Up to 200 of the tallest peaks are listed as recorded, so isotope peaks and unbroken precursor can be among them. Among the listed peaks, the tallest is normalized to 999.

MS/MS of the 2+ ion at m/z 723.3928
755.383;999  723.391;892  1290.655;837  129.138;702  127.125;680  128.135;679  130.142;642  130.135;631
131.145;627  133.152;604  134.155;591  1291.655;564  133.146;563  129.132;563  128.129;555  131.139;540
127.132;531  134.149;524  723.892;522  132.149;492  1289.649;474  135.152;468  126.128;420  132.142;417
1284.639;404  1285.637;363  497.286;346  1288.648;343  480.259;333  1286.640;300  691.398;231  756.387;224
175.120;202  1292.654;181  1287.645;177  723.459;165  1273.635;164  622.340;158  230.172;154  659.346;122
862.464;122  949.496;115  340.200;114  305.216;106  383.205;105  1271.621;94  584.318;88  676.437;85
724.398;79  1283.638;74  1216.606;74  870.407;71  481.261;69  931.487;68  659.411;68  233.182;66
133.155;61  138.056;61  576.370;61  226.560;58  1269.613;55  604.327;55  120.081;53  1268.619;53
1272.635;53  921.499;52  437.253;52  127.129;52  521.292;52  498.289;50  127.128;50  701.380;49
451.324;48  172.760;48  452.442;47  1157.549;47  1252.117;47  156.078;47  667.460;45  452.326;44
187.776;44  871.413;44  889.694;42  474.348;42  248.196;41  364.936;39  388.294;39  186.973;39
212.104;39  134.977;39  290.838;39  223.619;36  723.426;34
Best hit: (+304.21)-GTLDGNSPPQR, confident, 98%
Elemental formula: C54[13C]7H101N17[15N]2O21 | Theoretical neutral mass: 1444.7595 Da | Precursor error: +8.0 ppm | Explained intensity: 70% | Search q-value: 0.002 | Protein match: Hephaestin (Heph, Q9Z0Z4) | Measured neutral mass: 1444.771 Da | Stretches of unproven order: G1-L3, G5-N6, P8-Q10
Annotated peaks: 126.13 -> tag reporter; 127.13 -> tag reporter; 127.13 -> tag reporter; 127.13 -> tag reporter; 127.13 -> tag reporter; 128.13 -> tag reporter; 128.14 -> tag reporter; 129.13 -> tag reporter; 129.14 -> tag reporter; 130.14 -> tag reporter; 130.14 -> tag reporter; 131.14 -> tag reporter; 131.15 -> tag reporter; 132.14 -> tag reporter; 132.15 -> tag reporter; 133.15 -> tag reporter; 133.15 -> tag reporter; 133.16 -> tag reporter; 134.15 -> tag reporter; 134.16 -> tag reporter; 135.15 -> tag reporter; 175.12 -> y1; 305.22 -> intact tag; 383.21 -> y3-NH3; 480.26 -> y4-NH3; 481.26 -> y4-NH3 iso1; 497.29 -> y4; 498.29 -> y4 iso1; 576.37 -> b3; 584.32 -> y5; 691.40 -> b4; 723.39 -> prec²⁺; 723.89 -> prec²⁺ iso1; 724.40 -> prec²⁺ iso2; 755.38 -> y7; 756.39 -> y7 iso1; 862.46 -> b6; 870.41 -> y8; 871.41 -> y8 iso1; 921.50 -> a7; 931.49 -> b7-H2O; 949.50 -> b7

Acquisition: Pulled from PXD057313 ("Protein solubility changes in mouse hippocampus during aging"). Biological source: Mus musculus. Sample details: run type: fraction series; material: hippocampus; fraction: 27. Protein cleavage by trypsin. Measured on Orbitrap Exploris 480 (HCD).